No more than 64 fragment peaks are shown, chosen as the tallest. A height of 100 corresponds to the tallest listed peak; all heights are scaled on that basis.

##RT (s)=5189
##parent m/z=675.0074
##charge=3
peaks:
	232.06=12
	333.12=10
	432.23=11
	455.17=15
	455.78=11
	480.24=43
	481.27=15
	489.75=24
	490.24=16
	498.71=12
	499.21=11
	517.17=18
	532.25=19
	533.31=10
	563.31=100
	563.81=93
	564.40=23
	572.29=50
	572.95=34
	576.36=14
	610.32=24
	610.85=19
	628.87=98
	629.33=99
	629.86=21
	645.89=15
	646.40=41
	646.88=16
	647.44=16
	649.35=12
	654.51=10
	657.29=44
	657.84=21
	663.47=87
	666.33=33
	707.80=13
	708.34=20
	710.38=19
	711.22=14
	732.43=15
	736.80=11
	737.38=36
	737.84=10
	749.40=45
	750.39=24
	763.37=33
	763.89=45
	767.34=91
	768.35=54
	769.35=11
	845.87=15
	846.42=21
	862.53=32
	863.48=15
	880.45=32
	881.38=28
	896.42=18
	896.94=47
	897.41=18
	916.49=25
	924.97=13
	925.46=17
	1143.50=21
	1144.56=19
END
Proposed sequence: [TMTpro]-DFVNESFIGTEFTGR
Reliability: 99%
PTMs: a TMTpro tag on the N-terminus
Formula: C85[13C]7H136N20[15N]2O29
Precursor error: -0.8 ppm
Explained intensity: 41%
Cleavages seen: 9 of 14
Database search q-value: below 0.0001
Species: Streptomyces formicae
Matched peaks: 232.06 y2; 333.12 y3; 480.24 y4; 481.27 y4 M+1; 563.31 b7-H2O++; 572.29 b7++; 628.87 b8++; 657.29 b9++; 666.33 b3; 708.34 b10++; 710.38 y6; 763.37 b11-H2O++ or b4-NH3; 767.34 y7; 768.35 y7 M+1; 846.42 b12++; 880.45 y8; 896.94 b13++; 924.97 b14++; 1143.50 b7

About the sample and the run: Sample origin: Streptomyces formicae. Sample conditions: material: whole-cell biomass; medium: SFM agar; time: 5 days growth. Enzyme used for proteolysis: trypsin. Precursors were fragmented using CID; instrument: Orbitrap Eclipse. MS2 resolution: low (0.5 m/z tolerance).